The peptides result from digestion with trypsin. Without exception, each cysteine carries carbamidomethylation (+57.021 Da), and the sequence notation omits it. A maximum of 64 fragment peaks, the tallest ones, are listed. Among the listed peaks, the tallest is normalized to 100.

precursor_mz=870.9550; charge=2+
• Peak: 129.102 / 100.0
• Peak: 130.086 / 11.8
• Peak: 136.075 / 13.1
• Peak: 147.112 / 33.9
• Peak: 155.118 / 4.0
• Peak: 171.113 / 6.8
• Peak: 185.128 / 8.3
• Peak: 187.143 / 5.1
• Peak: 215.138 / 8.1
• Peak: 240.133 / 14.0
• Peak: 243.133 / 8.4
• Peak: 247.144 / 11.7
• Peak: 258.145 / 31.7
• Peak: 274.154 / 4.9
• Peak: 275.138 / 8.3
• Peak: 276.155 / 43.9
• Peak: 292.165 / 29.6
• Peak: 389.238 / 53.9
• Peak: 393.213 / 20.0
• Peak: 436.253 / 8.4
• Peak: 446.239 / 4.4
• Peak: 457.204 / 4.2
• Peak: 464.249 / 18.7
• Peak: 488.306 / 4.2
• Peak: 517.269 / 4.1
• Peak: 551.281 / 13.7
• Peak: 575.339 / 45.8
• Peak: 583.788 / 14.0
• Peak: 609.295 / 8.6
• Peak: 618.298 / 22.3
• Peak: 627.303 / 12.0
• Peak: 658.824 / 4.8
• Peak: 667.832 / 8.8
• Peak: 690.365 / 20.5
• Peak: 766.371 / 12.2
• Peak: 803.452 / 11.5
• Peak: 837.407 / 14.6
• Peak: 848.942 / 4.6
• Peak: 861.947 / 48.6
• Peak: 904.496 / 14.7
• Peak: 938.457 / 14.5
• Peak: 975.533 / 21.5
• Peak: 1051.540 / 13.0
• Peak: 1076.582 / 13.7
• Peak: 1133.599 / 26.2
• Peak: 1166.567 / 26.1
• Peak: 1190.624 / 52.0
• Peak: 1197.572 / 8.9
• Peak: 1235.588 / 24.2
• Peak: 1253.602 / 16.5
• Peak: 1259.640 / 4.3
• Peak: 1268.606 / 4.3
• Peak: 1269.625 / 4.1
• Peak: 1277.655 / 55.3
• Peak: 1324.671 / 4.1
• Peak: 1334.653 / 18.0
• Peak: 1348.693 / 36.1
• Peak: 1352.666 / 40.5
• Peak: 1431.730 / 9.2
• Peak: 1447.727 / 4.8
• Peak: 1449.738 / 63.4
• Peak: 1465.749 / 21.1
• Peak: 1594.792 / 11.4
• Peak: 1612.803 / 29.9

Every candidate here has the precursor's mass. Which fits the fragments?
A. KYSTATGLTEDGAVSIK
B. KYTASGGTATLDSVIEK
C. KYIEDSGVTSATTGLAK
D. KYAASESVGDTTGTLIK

Answer: B (KYTASGGTATLDSVIEK).

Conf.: high, 99%
Annotated peaks:
  129.10 y1-H2O
  130.09 y1-NH3
  136.08 immonium Y
  147.11 y1
  187.14 internal-TL-CO
  215.14 internal-TL
  243.13 internal-IE
  258.15 y2-H2O
  274.15 b2-H2O
  275.14 b2-NH3
  276.16 y2
  292.17 b2
  389.24 y3
  393.21 b3
  436.25 a4
  446.24 b4-H2O
  464.25 b4
  488.31 y4
  517.27 b11-H2O++
  551.28 b5
  575.34 y5
  583.79 b12++
  618.30 b13-H2O++
  627.30 b13++
  667.83 b14-H2O++
  690.37 y6
  766.37 b8
  803.45 y7
  837.41 b9
  861.95 prec-H2O++
  904.50 y8
  938.46 b10
  975.53 y9
  1051.54 b11
  1076.58 y10
  1133.60 y11
  1166.57 b12
  1190.62 y12
  1235.59 b13-H2O
  1253.60 b13
  1259.64 y13-H2O
  1277.66 y13
  1324.67 a14
  1334.65 b14-H2O
  1348.69 y14
  1352.67 b14
  1431.73 y15-H2O
  1447.73 b15-H2O
  1449.74 y15
  1465.75 b15
  1594.79 b16
  1612.80 y16